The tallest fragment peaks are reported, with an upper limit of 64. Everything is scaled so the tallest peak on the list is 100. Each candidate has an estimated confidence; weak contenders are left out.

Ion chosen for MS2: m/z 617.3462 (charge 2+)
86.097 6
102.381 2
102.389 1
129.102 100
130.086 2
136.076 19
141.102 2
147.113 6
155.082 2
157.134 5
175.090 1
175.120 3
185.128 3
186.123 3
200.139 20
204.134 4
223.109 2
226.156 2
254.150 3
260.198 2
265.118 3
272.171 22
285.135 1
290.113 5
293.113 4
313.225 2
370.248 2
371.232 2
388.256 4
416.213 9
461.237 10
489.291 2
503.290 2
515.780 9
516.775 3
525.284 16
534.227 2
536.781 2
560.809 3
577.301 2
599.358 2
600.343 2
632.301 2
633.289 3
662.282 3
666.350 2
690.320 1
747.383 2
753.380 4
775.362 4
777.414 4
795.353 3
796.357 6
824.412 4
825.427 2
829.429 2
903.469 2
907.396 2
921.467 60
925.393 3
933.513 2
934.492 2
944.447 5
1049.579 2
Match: LAKPASYDQIK (prob. 0.99)
Matched intensity: 63%
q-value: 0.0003
Protein match: Glyceraldehyde-3-phosphate dehydrogenase (PSYICH_LOCUS6819, A0A9P0CV10)
Position in protein: 246-256
Protein's organism: Psylliodes chrysocephalus
Order taken from the database: none
Interpreted peaks: 129.102 [y1-H2O] | 921.467 [y8] | 136.076 [immonium Y] | 525.284 [y9^2+] | 461.237 [y8^2+] | 147.113 [y1] | 86.097 [immonium L/I] | 157.134 [a2] | 824.412 [y7] | 753.380 [y6] | 388.256 [y3] | 516.775 [y9-NH3^2+] | 185.128 [b2] | 662.282 [PASYDQ internal] | 560.809 [y10^2+] | 903.469 [y8-H2O] | 503.290 [y4] | 371.232 [y3-NH3] | 1049.579 [y9] | 130.086 [y1-NH3] | 313.225 [b3] | 370.248 [y3-H2O] | 260.198 [y2] | 666.350 [y5]

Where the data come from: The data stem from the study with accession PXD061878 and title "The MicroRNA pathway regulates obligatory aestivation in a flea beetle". This one is from Psylliodes chrysocephalus. Conditions of this sample: material: whole body, adult females (pool of 4). Proteins were subjected to digestion with trypsin. Fragmentation by HCD; spectra measured on Q Exactive.